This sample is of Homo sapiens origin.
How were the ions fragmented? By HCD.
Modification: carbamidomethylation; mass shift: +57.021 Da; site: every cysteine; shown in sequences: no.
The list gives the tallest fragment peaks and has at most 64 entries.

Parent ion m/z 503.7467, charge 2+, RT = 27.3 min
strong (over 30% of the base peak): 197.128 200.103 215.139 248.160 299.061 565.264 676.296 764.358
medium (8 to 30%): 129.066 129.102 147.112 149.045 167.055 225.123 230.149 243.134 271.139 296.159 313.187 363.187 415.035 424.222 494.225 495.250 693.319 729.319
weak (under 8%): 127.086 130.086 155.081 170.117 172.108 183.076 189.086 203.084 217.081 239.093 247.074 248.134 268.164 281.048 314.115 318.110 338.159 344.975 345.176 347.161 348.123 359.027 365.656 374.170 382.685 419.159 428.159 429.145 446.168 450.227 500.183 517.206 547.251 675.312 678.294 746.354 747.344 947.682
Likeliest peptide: EIAQAMDTK
Probability: 0.99
Precursor mass error: -1.2 ppm
Share of listed intensity explained: 77%
Precursor neutral mass: 1005.479 Da
Order taken from the database: E1-I2
Matched peaks:
- 147.11: y1+
- 248.16: y2+
- 363.19: y3+
- 494.23: y4+
- 565.26: y5+
- 693.32: y6+
- 347.16: y6++
- 764.36: y7+
- 382.69: y7++
- 243.13: b2+
- 129.10: y1-H2O+
- 130.09: y1-NH3+
- 230.15: y2-H2O+
- 345.18: y3-H2O+
- 547.25: y5-H2O+
- 675.31: y6-H2O+
- 676.30: y6-NH3+
- 338.16: y6-H2O++
- 746.35: y7-H2O+
- 374.17: y7-NH3++
- 225.12: b2-H2O+
- 296.16: b3-H2O+
- 424.22: b4-H2O+
- 495.25: b5-H2O+
- 215.14: a2+
- 172.11: internal AQ-CO
- 189.09: internal DT-CO
- 200.10: internal AQ
- 203.08: internal AM
- 217.08: internal DT
- 247.07: internal MD
- 271.14: internal AQA
- 313.19: internal IAQ
- 318.11: internal AMD
- 348.12: internal MDT
- 419.16: internal AMDT
- 446.17: internal QAMD